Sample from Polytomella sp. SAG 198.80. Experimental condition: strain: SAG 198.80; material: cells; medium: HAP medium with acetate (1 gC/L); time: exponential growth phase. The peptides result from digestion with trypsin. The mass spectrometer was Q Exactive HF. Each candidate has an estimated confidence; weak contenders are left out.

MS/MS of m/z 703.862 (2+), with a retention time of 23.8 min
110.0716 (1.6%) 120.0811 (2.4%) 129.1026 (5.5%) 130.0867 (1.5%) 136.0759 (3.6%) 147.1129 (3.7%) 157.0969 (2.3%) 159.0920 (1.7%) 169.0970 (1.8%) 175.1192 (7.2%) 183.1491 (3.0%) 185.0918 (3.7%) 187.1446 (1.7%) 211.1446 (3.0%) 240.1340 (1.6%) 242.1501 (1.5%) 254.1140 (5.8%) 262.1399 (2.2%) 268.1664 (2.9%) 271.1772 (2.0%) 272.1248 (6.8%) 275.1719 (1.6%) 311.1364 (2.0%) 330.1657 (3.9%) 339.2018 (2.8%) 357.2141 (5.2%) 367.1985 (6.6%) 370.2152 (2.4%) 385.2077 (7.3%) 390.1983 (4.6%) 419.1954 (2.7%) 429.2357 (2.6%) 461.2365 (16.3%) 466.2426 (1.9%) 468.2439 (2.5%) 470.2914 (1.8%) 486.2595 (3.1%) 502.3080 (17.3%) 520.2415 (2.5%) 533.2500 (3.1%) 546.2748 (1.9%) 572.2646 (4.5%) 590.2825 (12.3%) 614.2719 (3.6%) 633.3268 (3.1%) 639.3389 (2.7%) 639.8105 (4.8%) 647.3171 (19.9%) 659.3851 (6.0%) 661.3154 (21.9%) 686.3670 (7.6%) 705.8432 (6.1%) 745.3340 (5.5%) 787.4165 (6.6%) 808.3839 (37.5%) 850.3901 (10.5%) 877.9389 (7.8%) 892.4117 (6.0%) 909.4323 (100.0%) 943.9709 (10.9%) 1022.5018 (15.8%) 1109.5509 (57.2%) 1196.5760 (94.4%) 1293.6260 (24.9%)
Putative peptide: IPSSITFAEAQDK 0.99
Modifications: none
Chemical formula: C62H99N15O22
Monoisotopic mass: 1405.7089 Da
Bond coverage: 12 of 12
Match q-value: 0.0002
Precursor neutral mass: 1405.709 Da
Peak annotations: y8 = 909.4323, y11 = 1196.5760, y10 = 1109.5509, y7 = 808.3839, y12 = 1293.6260, y6 = 661.3154, y12(2+) = 647.3171, y4 = 461.2365, y5 = 590.2825, b4 = 385.2077, internal-PSS = 272.1248, b4-H2O = 367.1985, y8-NH3 = 892.4117, internal-PSS-H2O = 254.1140, y1-H2O = 129.1026, a4 = 357.2141, y3 = 390.1983, y5-H2O = 572.2646, internal-PS = 185.0918, y1 = 147.1129, internal-PSSIT = 486.2595, internal-PSSITF = 633.3268, a2 = 183.1491, b2 = 211.1446, internal-FAEA = 419.1954, immonium F = 120.0811, internal-PS-CO = 157.0969, y2 = 262.1399, y10-H2O(2+) = 546.2748, y1-NH3 = 130.0867